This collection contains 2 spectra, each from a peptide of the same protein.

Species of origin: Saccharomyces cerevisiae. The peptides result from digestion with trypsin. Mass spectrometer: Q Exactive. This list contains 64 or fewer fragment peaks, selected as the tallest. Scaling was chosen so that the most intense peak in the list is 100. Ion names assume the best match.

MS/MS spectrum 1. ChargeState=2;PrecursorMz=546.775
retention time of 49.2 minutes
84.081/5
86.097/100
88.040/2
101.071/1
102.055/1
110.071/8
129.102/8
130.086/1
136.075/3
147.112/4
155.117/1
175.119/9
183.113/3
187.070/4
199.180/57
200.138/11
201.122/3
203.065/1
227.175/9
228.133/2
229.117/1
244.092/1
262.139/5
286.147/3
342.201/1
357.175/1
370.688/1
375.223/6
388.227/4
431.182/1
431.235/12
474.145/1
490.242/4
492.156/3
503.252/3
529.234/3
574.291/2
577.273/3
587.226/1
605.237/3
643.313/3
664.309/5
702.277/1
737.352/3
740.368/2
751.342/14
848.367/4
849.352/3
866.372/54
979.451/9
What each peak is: 84.081 imm(K-NH3); 86.097 imm(L/I); 88.040 imm(D); 129.102 y1-H2O; 130.086 y1-NH3; 147.112 y1; 199.180 a2; 201.122 int. ID-CO; 203.065 int. DS; 227.175 b2; 229.117 int. ID; 262.139 y2; 342.201 b3; 375.223 y3; 490.242 y4; 577.273 y5; 664.309 y6; 751.342 y7; 848.367 y8-H2O; 849.352 y8-NH3; 866.372 y8; 979.451 y9
Suggested sequence: IIDSSSDLDK (high)

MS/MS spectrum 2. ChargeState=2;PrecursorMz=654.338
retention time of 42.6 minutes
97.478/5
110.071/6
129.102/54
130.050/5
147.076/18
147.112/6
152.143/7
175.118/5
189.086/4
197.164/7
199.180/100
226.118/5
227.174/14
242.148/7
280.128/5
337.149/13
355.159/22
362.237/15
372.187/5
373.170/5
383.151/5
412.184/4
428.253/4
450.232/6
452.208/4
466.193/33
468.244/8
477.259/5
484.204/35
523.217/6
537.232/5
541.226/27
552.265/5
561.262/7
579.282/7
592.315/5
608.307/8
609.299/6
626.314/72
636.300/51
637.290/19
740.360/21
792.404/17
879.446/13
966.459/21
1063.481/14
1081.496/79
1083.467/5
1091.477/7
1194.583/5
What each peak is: 129.102 y1-H2O; 147.112 y1; 199.180 a2; 227.174 b2; 362.237 y3; 477.259 y4; 792.404 y7; 879.446 y8; 966.459 y9; 1063.481 y10-H2O; 1081.496 y10; 1194.583 y11
Suggested sequence: IIDSSSDLDKSK (high)

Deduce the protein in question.
Leucine--tRNA ligase, cytoplasmic (CDC60, P26637).

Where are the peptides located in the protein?
IIDSSSDLDK (295-304), IIDSSSDLDKSK (295-306).

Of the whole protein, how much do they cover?
Sequence coverage is 1% (12 of 1090 residues).